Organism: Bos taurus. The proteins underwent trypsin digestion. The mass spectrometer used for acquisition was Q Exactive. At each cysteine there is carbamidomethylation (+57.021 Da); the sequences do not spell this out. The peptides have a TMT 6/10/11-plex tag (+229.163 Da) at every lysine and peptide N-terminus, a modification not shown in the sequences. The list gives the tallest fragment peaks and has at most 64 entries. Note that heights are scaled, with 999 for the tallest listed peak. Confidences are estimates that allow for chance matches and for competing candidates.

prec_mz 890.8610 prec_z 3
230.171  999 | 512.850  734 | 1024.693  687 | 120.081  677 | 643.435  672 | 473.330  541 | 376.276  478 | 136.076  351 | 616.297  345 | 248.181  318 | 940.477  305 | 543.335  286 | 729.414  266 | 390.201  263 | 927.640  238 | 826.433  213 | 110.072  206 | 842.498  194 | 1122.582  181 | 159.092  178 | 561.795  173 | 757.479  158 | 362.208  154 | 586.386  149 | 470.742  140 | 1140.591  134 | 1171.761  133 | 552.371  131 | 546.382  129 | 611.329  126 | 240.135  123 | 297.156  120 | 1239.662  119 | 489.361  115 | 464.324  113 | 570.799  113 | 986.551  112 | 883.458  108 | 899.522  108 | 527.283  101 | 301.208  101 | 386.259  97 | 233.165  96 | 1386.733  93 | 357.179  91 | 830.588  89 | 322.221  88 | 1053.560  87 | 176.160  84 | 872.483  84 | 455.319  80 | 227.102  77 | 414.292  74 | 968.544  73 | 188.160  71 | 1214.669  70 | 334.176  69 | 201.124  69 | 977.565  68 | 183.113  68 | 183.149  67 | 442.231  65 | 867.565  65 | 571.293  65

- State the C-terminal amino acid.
  Lysine (K)

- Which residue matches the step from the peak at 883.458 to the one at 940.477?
  Subtraction gives 57.019, which matches the residue mass of glycine (G) (57.021).

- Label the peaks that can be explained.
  [(376.28, "y1 +K"), (473.33, "y2 +P"), (830.59, "y3 +K"), (927.64, "y4 +P"), (464.32, "y4 2+"), (1024.69, "y5 +P"), (512.85, "y5 2+"), (1171.76, "y6 +F"), (586.39, "y6 2+"), (390.20, "b1 +C"), (616.30, "b3 +PE"), (826.43, "b5 +PL"), (883.46, "b6 +G"), (940.48, "b7 +G"), (1053.56, "b8 +L"), (1140.59, "b9 +S"), (1239.66, "b10 +V"), (1386.73, "b11 +F"), (455.32, "y2-H2O"), (757.48, "y9-NH3 2+"), (1122.58, "b9-H2O"), (362.21, "a1"), (183.11, "int LS-H2O"), (201.12, "int LS"), (227.10, "int PE"), (334.18, "int SVF"), (552.37, "int PPK"), (120.08, "F immonium"), (230.17, "cleaved tag")]

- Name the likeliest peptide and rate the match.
  1. CPEPLGGLSVFIFPPKPK 0.99

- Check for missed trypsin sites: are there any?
  Count: 0.